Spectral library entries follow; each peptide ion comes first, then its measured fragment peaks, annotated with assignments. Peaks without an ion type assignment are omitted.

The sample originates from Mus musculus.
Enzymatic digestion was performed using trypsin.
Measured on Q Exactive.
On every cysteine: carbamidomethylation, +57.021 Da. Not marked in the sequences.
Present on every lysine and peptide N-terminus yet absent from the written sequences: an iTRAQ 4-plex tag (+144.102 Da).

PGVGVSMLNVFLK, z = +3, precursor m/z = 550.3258
291.215(100) y(1)
404.299(71) y(2)
641.374(46) b(6)
772.415(43) b(7)
623.363(39) b(6)-H2O
120.081(28) immonium F
999.541(26) b(9)
554.342(22) b(5)
754.404(21) b(7)-H2O
885.500(16) b(8)
145.109(16) tag ion
455.273(15) b(4)
764.480(12) y(5)
744.420(12) a(7)
650.436(12) y(4)
104.053(12) immonium M
186.124(9) int(NV-CO)
228.134(8) int(LN)
398.251(8) b(3)
526.347(7) a(5)
633.413(5) y(4)-NH3
214.119(4) int(NV)
747.453(4) y(5)-NH3
370.257(4) a(3)
613.380(4) a(6)
361.187(3) int(NVF)
857.505(3) a(8)
Est. probability: 0.99